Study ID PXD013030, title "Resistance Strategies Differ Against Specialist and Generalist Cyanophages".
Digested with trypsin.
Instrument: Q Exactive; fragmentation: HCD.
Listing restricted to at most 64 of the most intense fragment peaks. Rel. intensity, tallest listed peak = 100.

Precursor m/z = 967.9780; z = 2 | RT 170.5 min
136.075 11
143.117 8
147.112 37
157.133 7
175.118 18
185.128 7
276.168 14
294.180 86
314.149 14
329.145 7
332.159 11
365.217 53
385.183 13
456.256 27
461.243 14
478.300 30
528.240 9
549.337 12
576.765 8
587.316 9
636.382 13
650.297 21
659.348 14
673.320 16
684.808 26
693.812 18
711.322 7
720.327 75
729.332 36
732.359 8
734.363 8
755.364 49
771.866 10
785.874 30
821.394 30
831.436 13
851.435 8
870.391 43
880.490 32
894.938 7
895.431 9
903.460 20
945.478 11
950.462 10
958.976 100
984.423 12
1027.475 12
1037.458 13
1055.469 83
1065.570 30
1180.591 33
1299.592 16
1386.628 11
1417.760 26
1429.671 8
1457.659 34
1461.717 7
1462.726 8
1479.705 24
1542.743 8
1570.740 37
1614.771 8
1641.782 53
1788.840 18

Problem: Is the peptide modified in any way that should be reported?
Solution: None.

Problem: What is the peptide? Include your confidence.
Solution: EAVRPSDDNAPFSALAFK (99%)

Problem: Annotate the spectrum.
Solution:
| m/z | ion |
|---|---|
| 147.112 | y1 |
| 157.133 | AL-CO internal |
| 185.128 | AL internal |
| 276.168 | y2-H2O |
| 294.180 | y2 |
| 314.149 | PFS-H2O internal |
| 332.159 | PFS internal |
| 365.217 | y3 |
| 456.256 | b4 |
| 478.300 | y4 |
| 528.240 | b10²⁺ |
| 549.337 | y5 |
| 576.765 | b11²⁺ |
| 587.316 | PFSALA internal |
| 650.297 | b12²⁺ |
| 684.808 | b13-H2O²⁺ |
| 693.812 | b13²⁺ |
| 720.327 | b14-H2O²⁺ |
| 729.332 | b14²⁺ |
| 755.364 | b7 |
| 785.874 | b15²⁺ |
| 821.394 | b16²⁺ |
| 870.391 | b8 |
| 880.490 | y8 |
| 903.460 | y17²⁺ |
| 958.976 | precursor-H2O²⁺ |
| 1027.475 | a10 |
| 1037.458 | b10-H2O |
| 1055.469 | b10 |
| 1065.570 | y10 |
| 1180.591 | y11 |
| 1299.592 | b12 |
| 1386.628 | b13 |
| 1429.671 | a14 |
| 1457.659 | b14 |
| 1479.705 | y14 |
| 1542.743 | a15 |
| 1570.740 | b15 |
| 1641.782 | b16 |
| 1788.840 | b17 |

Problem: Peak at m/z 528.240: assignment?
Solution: The identity of the m/z 528.240 peak is b10²⁺: the first 10 residues (EAVRPSDDNA), charge 2+.

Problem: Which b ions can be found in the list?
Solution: b4, b7, b8, b10, b11, b12, b13, b14, b15, b16 and b17.